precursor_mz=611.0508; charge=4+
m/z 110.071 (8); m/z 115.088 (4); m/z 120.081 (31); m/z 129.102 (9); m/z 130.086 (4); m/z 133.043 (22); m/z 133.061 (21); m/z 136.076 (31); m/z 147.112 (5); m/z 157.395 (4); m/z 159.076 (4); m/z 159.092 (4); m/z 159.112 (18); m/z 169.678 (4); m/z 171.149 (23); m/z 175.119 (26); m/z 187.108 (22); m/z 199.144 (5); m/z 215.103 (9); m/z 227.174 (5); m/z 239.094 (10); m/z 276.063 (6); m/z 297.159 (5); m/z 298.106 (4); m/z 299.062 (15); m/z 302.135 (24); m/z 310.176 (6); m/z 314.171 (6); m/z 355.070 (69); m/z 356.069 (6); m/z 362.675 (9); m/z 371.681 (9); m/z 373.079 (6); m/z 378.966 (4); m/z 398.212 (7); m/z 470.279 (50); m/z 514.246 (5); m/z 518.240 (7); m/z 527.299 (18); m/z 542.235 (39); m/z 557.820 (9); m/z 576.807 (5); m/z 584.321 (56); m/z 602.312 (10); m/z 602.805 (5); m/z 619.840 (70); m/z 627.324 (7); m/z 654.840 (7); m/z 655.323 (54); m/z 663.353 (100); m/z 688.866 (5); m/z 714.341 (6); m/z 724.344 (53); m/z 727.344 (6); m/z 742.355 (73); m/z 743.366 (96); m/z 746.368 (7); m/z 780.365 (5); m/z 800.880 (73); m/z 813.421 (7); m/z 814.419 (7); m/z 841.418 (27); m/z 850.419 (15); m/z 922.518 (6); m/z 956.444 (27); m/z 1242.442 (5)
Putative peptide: C(pyrocam)REILSVDC(cam)SANNPAQAQLRR, moderate
Precursor neutral mass: 2440.174 Da
Ion assignments: 133.043 -> imm C(cam), 159.076 -> int SA, 159.112 -> int SV-CO, 175.119 -> y1, 187.108 -> int SV, 215.103 -> int VD, 227.174 -> int IL, 276.063 -> int DC(cam), 302.135 -> int SVD, 362.675 -> b6-H2O^2, 371.681 -> b6^2, 470.279 -> y8^2, 514.246 -> a4, 527.299 -> y9^2, 542.235 -> b4, 584.321 -> y10^2, 619.840 -> y11^2, 627.324 -> a5, 654.840 -> y12-NH3^2, 655.323 -> b5, 663.353 -> y12^2, 724.344 -> b6-H2O, 742.355 -> b6, 743.366 -> y13^2, 800.880 -> y14^2, 841.418 -> b7, 850.419 -> y15^2, 922.518 -> y8-NH3, 956.444 -> b8

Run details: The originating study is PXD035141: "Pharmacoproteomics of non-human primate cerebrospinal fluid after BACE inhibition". Origin (species): Macaca mulatta. Experimental condition: material: cerebrospinal fluid. Protease used: trypsin. Instrument = Q Exactive; fragmentation = HCD.